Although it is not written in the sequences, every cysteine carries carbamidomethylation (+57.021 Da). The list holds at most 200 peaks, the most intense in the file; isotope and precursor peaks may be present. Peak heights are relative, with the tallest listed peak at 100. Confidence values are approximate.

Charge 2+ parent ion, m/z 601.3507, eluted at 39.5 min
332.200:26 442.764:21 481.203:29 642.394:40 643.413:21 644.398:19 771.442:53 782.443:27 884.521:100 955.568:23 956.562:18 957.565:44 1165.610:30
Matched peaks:
m/z 642.394: y6
m/z 771.442: y7
m/z 884.521: y8
m/z 442.764: y8++
m/z 332.200: internal-FAI
Top candidate: VFAIEPTVGIR 90%
Calculated mass: 1200.6867 Da
Matched intensity: 53%
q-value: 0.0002
Protein match: Outer membrane protein beta-barrel domain-containing protein (BruAb1_1464, Q57C42)
Protein's organism: Brucella abortus
Stretches of unproven order: V1-A3, P6-R11

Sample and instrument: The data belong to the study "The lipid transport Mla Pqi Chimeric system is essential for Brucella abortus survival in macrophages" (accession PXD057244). Sample organism: Brucella abortus. Experimental condition: material: cell lysate; extract: Strep-tag affinity pull-down of MpcA (MagStrep XT beads). The digest was prepared with trypsin. The measurements were made on timsTOF Pro.